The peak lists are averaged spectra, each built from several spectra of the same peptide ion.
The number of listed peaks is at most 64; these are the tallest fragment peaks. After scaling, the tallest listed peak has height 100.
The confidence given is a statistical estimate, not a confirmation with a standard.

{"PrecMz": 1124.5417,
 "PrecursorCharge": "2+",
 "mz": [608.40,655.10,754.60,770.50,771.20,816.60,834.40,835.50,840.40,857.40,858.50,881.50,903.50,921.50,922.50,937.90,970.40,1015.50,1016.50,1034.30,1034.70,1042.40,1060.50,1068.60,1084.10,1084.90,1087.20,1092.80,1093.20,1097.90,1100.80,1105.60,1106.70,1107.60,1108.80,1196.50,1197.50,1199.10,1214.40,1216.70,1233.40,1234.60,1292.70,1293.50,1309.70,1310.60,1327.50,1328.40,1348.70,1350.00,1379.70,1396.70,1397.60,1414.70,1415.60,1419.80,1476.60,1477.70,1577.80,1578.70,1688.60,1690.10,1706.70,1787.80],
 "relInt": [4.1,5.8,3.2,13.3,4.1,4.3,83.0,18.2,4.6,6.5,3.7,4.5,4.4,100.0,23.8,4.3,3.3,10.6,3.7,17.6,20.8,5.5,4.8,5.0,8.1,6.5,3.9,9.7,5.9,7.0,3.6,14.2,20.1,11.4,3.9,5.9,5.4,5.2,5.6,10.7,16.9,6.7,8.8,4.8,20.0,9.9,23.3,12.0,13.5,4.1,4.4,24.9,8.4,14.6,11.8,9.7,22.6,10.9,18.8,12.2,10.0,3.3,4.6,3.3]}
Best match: LQDSVQTGADQALSPEM(+15.99)NTVK (99%)
Chemical formula: C92H154N26O37S | Theoretical neutral mass: 2247.0689 Da | Bond coverage: 11 of 20 | Protein's organism: Schizosaccharomyces pombe | Order not fixed by the main ion series: L1-Q6, P15-E16, N18-K21
Interpreted peaks: 608.40 is y5; 834.40 is y7; 835.50 is y7 isotope; 921.50 is y8; 922.50 is y8 isotope; 1015.50 is b10; 1034.70 is y9; 1105.60 is y10; 1196.50 is b12-H2O; 1216.70 is y11-NH3; 1309.70 is b13-H2O; 1348.70 is y12; 1396.70 is b14-H2O; 1397.60 is b14-H2O isotope; 1414.70 is b14; 1415.60 is b14 isotope; 1419.80 is y13; 1476.60 is y14; 1477.70 is y14 isotope; 1577.80 is y15; 1578.70 is y15 isotope; 1787.80 is b17

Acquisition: In terms of species, the sample is from Schizosaccharomyces pombe. Fragmented using CID. Fragment m/z values are accurate only to about 0.5.